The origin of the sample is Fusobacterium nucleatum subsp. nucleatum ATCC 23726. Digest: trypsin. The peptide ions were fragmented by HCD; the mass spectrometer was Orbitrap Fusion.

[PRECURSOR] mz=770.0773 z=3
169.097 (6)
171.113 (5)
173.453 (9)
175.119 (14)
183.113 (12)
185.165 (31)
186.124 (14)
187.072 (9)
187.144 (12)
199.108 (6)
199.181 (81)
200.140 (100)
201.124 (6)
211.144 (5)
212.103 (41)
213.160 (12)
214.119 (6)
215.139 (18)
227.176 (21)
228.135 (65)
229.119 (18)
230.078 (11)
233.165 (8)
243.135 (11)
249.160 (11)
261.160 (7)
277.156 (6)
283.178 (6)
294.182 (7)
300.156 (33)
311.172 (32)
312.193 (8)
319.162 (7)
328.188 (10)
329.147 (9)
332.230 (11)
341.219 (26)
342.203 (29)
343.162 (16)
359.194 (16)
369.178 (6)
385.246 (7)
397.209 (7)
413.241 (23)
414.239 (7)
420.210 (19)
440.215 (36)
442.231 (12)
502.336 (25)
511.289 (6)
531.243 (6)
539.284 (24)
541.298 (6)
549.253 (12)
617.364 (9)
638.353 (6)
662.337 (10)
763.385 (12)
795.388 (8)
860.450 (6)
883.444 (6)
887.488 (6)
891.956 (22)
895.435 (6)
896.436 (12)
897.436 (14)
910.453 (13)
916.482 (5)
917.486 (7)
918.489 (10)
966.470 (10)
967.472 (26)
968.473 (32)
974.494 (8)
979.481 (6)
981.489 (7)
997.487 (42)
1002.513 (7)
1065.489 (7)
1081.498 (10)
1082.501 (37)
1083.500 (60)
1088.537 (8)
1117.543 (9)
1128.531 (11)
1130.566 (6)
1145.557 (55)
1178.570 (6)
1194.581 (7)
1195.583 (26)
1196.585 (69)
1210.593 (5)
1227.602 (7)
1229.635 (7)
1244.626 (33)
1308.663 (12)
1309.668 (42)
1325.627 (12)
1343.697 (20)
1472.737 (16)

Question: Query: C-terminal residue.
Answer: K (lysine).

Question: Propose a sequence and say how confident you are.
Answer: LIDALPNVEVVGNNNEDGIGKK, 99%

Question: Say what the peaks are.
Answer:
y_3 +GKK 332.230
y_5 +GI 502.336
y_6 +D 617.364
y_8 +NE 860.450
y_9 +N 974.494
y_10 +N 1088.537
y_11 +G 1145.557
y_12 +V 1244.626
y_13 +V 1343.697
y_14 +E 1472.737
y_17++ +PNV 891.956
b_2 +LI 227.176
b_3 +D 342.203
b_4 +A 413.241
y_11-NH3 1128.531
y_12-NH3 1227.602
y_17-NH3++ 883.444
a_2 199.181
a_4 385.246
int(GIG) 228.135
int(IDA) 300.156
int(PNV) 311.172
int(NVE) 343.162
int(DALP) 397.209
int(PNVE) 440.215
int(PNVEV) 539.284
int(PNVEVV) 638.353
Further peaks fit a co-eluting peptide: VLDNVSFTIETGDK (2+), giving b_2 213.160, y_3 319.162, b_3 328.188, y_4 420.210, b_4 442.231, b_5 541.298, y_5 549.253, y_6 662.337, y_7 763.385, y_8 910.453, y_9 997.487, y_11 1210.593, y_12 1325.627